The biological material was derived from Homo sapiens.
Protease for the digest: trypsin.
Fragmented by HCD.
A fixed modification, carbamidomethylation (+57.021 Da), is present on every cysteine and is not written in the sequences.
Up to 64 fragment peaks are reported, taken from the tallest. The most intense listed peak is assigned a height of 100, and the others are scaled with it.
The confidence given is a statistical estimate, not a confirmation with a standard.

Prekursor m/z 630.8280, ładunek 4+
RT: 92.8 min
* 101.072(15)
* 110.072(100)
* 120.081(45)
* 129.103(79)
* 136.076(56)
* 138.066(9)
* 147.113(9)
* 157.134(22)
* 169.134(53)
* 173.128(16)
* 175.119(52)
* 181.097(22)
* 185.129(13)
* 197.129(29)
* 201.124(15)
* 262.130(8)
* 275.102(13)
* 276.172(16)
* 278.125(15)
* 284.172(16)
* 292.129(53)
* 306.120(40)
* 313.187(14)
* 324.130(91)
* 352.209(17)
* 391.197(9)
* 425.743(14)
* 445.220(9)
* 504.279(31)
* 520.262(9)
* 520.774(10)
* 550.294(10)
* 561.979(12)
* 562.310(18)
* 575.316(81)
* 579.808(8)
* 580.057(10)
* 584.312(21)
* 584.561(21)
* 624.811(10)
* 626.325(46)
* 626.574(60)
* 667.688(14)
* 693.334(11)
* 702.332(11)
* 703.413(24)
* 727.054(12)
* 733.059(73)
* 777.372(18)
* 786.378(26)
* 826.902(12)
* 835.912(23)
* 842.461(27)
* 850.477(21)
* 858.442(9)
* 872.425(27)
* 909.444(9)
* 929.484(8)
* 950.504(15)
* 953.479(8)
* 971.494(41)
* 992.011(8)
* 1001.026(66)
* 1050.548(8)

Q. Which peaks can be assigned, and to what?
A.
mz,ion
110.072,Imm-H
324.130,b3
575.316,y5
733.059,y20+++
1001.026,y18++
626.574,p-NH3++++
169.134,int PV-CO
175.119,y1
626.325,p-H2O++++
120.081,Imm-F
306.120,b3-H2O
504.279,y4
197.129,int PV
842.461,y15++
786.378,b15++
703.413,y6
835.912,b16++
584.312,y21++++
850.477,y7
584.561,y21++++ M+1
562.310,y15+++ M+1
777.372,b15-H2O++
352.209,y6++
173.128,int VT-CO
276.172,int FK
950.504,y17++
201.124,int VT
425.743,y7++
667.688,y18+++
561.979,y15+++
826.902,b16-H2O++
702.332,b13++
909.444,b17++
992.011,y18-H2O++

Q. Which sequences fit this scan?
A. EGHPVTSEPSRPEPAVFKATLDR
How sure: very high, 99%
Close rivals: -